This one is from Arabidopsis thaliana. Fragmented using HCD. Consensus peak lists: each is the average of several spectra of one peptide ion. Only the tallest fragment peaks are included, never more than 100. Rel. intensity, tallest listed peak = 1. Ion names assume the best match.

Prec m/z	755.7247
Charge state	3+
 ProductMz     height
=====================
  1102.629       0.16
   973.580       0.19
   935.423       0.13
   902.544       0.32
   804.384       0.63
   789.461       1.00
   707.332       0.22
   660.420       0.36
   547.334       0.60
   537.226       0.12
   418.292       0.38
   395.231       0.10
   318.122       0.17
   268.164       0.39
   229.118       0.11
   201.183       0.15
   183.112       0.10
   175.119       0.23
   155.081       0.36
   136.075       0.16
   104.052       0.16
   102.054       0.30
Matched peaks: y1 +R = 175.12, y4 +MAC[Carbamidomethyl] = 537.23, y6 +GL = 707.33, y7 +P = 804.38, y8 +M = 935.42, b1 +[iTRAQ8plex]-L = 418.29, b2 +E = 547.33, b3 +L = 660.42, b4 +E = 789.46, b5 +L = 902.54, b6 +A = 973.58, b7 +E = 1102.63, y2-17 = 318.12, PG internal = 155.08, EV internal = 229.12, PGL internal = 268.16, immonium E = 102.05, immonium M = 104.05
Match: [iTRAQ8plex]-LELELAEVEMPGLMAC[Carbamidomethyl]R
Confidence: firm, 99%
Theoretical neutral mass: 2264.1522 Da
Matched intensity: 92%
Organism: Arabidopsis thaliana
Residues the ladder does not order: V8-E9, G12-L13, M14-C16